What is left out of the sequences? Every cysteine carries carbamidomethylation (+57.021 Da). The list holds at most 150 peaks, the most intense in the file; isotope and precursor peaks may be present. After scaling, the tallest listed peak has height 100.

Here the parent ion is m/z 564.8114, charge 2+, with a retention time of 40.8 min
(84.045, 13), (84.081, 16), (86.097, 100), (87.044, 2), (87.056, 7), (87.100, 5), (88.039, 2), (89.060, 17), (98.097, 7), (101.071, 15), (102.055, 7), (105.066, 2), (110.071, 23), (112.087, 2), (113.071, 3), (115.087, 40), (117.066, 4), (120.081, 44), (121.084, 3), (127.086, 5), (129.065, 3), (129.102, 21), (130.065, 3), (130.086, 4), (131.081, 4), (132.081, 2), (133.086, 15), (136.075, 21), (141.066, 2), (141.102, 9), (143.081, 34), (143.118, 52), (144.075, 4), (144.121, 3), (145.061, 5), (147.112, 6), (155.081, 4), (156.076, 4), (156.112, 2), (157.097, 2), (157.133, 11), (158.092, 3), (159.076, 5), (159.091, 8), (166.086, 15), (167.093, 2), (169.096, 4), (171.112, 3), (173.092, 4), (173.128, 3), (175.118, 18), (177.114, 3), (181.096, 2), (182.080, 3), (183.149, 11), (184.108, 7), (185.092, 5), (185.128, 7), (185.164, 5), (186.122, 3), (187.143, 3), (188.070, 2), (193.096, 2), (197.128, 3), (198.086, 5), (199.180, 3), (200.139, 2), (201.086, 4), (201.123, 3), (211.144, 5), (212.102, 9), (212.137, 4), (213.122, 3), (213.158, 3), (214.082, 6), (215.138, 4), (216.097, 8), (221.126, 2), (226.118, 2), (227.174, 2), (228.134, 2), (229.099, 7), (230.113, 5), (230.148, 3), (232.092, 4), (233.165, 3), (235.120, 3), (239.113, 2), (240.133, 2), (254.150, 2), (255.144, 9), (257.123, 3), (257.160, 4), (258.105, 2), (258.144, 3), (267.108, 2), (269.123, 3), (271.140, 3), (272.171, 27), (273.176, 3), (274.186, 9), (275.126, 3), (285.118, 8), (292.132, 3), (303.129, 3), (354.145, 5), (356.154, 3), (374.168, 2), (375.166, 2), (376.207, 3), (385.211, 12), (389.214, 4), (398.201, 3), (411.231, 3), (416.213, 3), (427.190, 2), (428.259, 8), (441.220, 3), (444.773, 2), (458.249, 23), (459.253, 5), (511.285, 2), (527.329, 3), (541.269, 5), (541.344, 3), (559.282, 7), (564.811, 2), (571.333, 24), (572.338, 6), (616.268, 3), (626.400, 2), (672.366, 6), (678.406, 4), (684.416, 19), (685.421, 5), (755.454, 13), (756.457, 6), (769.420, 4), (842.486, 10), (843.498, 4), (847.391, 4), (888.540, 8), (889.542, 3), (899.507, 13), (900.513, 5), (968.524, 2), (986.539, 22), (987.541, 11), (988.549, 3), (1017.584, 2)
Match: AASGSALLWPR (0.99)
Modified residues: none
Chemical formula: C51H81N15O14
Cleavages seen: 9 of 10
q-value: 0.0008
Measured neutral mass: 1127.608 Da
Order taken from the database: none
Fragment matches:
175.118  y1+
272.171  y2+
458.249  y3+
571.333  y4+
684.416  y5+
755.454  y6+
842.486  y7+
899.507  y8+
986.539  y9+
143.081  b2+
230.113  b3+
374.168  b5+
158.092  y1-NH3+
255.144  y2-NH3+
441.220  y3-NH3+
968.524  y9-H2O+
212.102  b3-H2O+
269.123  b4-H2O+
356.154  b5-H2O+
427.190  b6-H2O+
115.087  a2+
564.811  precursor++
198.086  int ASG-H2O
214.082  int SGS-H2O
216.097  int ASG
232.092  int SGS
303.129  int ASGS
86.097  imm(L/I)
112.087  imm(R-NH3)
159.091  imm(W)
87.100  imm(L/I) 13C
273.176  y2+ 13C
459.253  y3+ 13C
572.338  y4+ 13C
685.421  y5+ 13C
756.457  y6+ 13C
900.513  y8+ 13C
987.541  y9+ 13C
988.549  y9+ 13C2

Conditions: The sample: material: liver. Digested with trypsin. Ions fragmented via HCD.